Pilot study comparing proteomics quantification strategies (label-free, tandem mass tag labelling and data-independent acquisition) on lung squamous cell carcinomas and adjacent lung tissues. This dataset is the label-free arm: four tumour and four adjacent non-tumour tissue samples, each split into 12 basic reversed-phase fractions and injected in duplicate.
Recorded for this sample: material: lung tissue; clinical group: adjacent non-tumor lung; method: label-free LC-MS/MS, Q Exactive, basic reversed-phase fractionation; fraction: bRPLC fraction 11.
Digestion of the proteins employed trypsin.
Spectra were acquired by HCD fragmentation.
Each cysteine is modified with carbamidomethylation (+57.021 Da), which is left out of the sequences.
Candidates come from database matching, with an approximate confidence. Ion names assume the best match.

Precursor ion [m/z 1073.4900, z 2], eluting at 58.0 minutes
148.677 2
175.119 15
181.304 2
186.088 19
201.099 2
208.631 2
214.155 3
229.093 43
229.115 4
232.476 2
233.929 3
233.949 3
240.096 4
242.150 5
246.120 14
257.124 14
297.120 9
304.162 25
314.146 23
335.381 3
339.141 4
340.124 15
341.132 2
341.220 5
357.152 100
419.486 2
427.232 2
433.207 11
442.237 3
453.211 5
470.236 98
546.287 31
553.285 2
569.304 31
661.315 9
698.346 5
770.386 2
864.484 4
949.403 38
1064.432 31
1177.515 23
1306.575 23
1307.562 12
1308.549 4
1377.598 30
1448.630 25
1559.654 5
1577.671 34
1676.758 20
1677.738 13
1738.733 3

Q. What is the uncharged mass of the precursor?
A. With 1.00728 as the proton mass, (m/z − 1.00728) × 2 = 2144.965 Da.

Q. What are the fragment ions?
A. 175.119 is y1, 304.162 is y2, 433.207 is y3, 546.287 is y4, 661.315 is y5, 949.403 is y7, 1064.432 is y8, 1177.515 is y9, 1377.598 is y11, 1448.630 is y12, 1577.671 is y13, 229.093 is b2, 357.152 is b3, 470.236 is b4, 569.304 is b5, 698.346 is b6, 1559.654 is y13-18, 339.141 is b3-18, 340.124 is b3-17, 453.211 is b4-17, 201.099 is a2, 214.155 is int. QL-28, 242.150 is int. QL, 257.124 is int. QQ, 341.220 is int. QLV

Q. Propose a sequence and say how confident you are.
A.
1. [Carbamyl]-GQQLVEAAEIDCQDLEER (99%)